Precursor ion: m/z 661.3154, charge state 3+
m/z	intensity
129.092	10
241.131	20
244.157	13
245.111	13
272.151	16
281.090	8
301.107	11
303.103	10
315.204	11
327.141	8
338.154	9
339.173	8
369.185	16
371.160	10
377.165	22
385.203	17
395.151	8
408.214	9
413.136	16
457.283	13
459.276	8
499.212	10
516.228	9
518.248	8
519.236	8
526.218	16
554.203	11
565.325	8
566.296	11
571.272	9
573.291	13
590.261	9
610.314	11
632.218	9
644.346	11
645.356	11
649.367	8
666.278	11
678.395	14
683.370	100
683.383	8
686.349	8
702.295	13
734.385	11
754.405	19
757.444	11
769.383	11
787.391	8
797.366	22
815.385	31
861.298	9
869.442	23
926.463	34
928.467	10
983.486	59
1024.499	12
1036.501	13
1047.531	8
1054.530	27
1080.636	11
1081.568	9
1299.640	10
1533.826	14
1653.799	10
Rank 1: EGEDISALLAGGDAPAAEAPK - near certain
Mods: none; Error: -20.0 ppm; Cleavages seen: 9 of 20; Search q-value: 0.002; Protein match: Dihydrolipoamide acetyltransferase component of pyruvate dehydrogenase complex (Fjoh_1552, A5FJN7); Location: 79-99; Measured neutral mass: 1980.924 Da; Stretches of unproven order: E1-A7, P15-E18, A19-K21
What each peak is:
mz,ion
315.204,y3+
369.185,int PAAE
413.136,b4-H2O+
526.218,b5-H2O+
683.370,y7+
702.295,b7+
754.405,y8+
787.391,a8+
797.366,b8-H2O+
815.385,b8+
869.442,y9+
926.463,y10+
928.467,b9+
983.486,y11+
1036.501,y12-H2O+
1054.530,y12+
1299.640,b14+
1533.826,y17-H2O+

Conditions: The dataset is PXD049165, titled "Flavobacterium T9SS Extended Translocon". The origin of the sample is Flavobacterium johnsoniae UW101. Protein digestion was performed with trypsin. The peptides were measured on TripleTOF 5600.